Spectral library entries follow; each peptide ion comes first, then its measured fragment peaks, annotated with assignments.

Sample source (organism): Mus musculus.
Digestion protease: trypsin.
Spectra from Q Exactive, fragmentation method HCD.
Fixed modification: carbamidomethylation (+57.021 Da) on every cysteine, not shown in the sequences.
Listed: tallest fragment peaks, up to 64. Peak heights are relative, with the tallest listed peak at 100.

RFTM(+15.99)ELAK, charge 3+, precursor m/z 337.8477
86.096 [100] <immonium L/I>
129.101 [28] <y1-H2O>
84.081 [28] <immonium K-NH3>
72.081 [26]
147.112 [18] <y1>
460.272 [15] <y4>
130.085 [12] <y1-NH3>
175.118 [12]
561.324 [12]
187.143 [12]
84.044 [11] <immonium E-H2O>
120.080 [10] <immonium F>
215.137 [8]
347.189 [8]
136.074 [8]
102.055 [7] <immonium E>
218.148 [7] <y2>
462.265 [7]
272.170 [6]
74.060 [6] <y1^2>
143.117 [6]
185.164 [5]
304.175 [5] <b2>
258.142 [5]
387.213 [5] <b3-H2O>
110.071 [4]
307.142 [4]
185.127 [4] <LA internal>
142.122 [4]
405.219 [4] <b3>
197.127 [4]
276.153 [4]
88.039 [4]
112.086 [3] <immonium R-NH3>
201.121 [3] <y2-NH3>
200.138 [3] <y2-H2O>
351.698 [3]
331.231 [3] <y3>
442.262 [3] <y4-H2O>
577.322 [3]
575.343 [3]
152.106 [3]
199.178 [3]
169.133 [2]
115.086 [2]
361.194 [2]
157.132 [2] <LA-CO internal>
316.511 [2] <p-CH4SO^3>
155.080 [2]
276.180 [2] <a2>
543.313 [2] <y5-CH4SO>
87.055 [1]
158.091 [1]
240.132 [1]
432.240 [1]
101.071 [1]
183.147 [1]
377.226 [1] <a3>
375.193 [1]
183.110 [1]
187.069 [1]
464.252 [1]
194.109 [1] <b3-H2O^2>
246.178 [1]
Certainty: very high

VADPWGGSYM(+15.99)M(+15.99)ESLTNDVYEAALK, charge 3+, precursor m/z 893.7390
1123.565 [100] <y10>
694.377 [80] <y6>
814.921 [71]
593.273 [69]
1004.505 [69] <y9-H2O>
1022.509 [63] <y9>
286.139 [61] <b3>
201.122 [52]
1185.544 [48]
776.367 [47]
569.271 [46] <b5>
1236.636 [46] <y11>
861.447 [46]
793.443 [43] <y7>
187.143 [26]
357.249 [26]
213.158 [26]
1088.481 [25]
908.466 [25] <y8>
242.148 [25]
402.272 [24] <y4>
626.289 [24] <b6>
1324.660 [23]
226.117 [23]
650.357 [22]
329.180 [21] <LTN internal>
244.091 [21]
530.292 [21]
860.449 [20]
260.195 [20] <y2>
984.534 [20]
213.086 [20]
341.216 [20]
531.306 [19] <y5>
197.127 [19]
216.098 [19]
1077.561 [19]
872.479 [19]
296.195 [18]
215.138 [18]
905.453 [18]
704.356 [18]
1059.549 [18]
329.145 [17] <NDV internal>
896.391 [17]
711.452 [17]
814.598 [17]
1008.521 [17]
553.372 [17]
185.164 [16]
814.742 [16]
751.361 [16]
240.131 [16]
265.118 [15]
228.133 [15]
230.111 [15]
187.106 [15]
293.112 [15]
268.165 [14]
771.345 [14]
226.152 [14]
311.169 [14] <LTN-H2O internal>
311.134 [14]
185.091 [14]
Certainty: very high

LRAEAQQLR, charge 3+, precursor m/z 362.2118
86.096 [100] <immonium L/I>
129.101 [44]
84.081 [36]
84.044 [32] <immonium E-H2O>
175.118 [31] <y1>
147.112 [26]
110.071 [22]
136.075 [21]
470.269 [19] <b4>
416.259 [16] <y3>
288.200 [16] <y2>
130.085 [15]
101.071 [14] <immonium Q>
120.080 [13]
527.289 [13] <y4-NH3>
611.269 [12]
143.117 [12]
102.055 [11] <immonium E>
276.164 [10]
541.306 [8] <b5>
115.086 [8]
253.164 [7] <b2-NH3>
87.055 [6]
141.101 [6]
207.111 [6]
592.288 [6]
248.155 [6]
251.044 [6]
201.122 [6]
558.333 [5]
366.176 [5]
152.069 [5]
158.091 [5] <y1-NH3>
399.232 [5] <y3-NH3>
173.127 [5]
442.273 [5] <a4>
131.117 [5]
88.039 [5]
129.065 [5]
200.138 [4]
510.263 [4]
553.341 [4]
112.086 [4] <immonium R-NH3>
116.070 [4]
341.226 [4] <b3>
471.267 [4]
272.170 [4]
457.763 [4]
155.080 [4]
260.195 [4]
270.191 [4] <b2>
197.127 [4]
303.175 [3]
402.243 [3]
130.049 [3]
481.254 [3]
700.408 [3]
554.251 [3]
87.079 [3]
171.112 [3]
244.164 [3]
246.180 [2]
237.133 [2]
171.075 [2]
Certainty: very high

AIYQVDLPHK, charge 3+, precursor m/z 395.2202
86.097 [100] <immonium L/I>
136.075 [43] <immonium Y>
157.133 [24] <a2>
110.071 [24] <immonium H>
120.080 [18]
185.164 [17]
129.102 [16] <y1-H2O>
175.118 [16]
147.112 [15] <y1>
84.081 [15] <immonium K-NH3>
276.165 [13]
159.112 [12]
381.222 [12] <y3>
577.335 [11]
292.128 [10] <YQ internal>
213.158 [9]
130.086 [9] <y1-NH3>
181.096 [9]
602.366 [8]
365.184 [8]
708.399 [7] <y6>
143.117 [7]
319.109 [7]
133.060 [7]
235.118 [6] <PH internal>
159.091 [6]
84.045 [6] <immonium Q-NH3>
538.260 [6]
338.161 [6]
166.060 [6]
251.147 [6]
201.122 [5]
173.127 [5]
234.143 [5]
199.179 [5]
690.411 [4]
183.112 [4]
130.065 [4]
97.065 [4]
244.164 [4]
156.076 [4]
227.174 [4]
601.361 [4]
187.107 [3]
127.086 [3]
576.349 [3]
185.127 [3] <b2>
171.112 [3]
375.234 [3]
284.170 [3] <y2>
87.055 [3]
91.054 [3]
97.484 [3]
115.075 [3]
749.458 [3]
449.151 [3]
609.331 [3] <y5>
676.358 [3]
123.080 [3]
266.160 [3] <y2-H2O>
234.123 [3]
88.040 [3] <immonium D>
412.713 [3]
373.251 [2]
Certainty: very high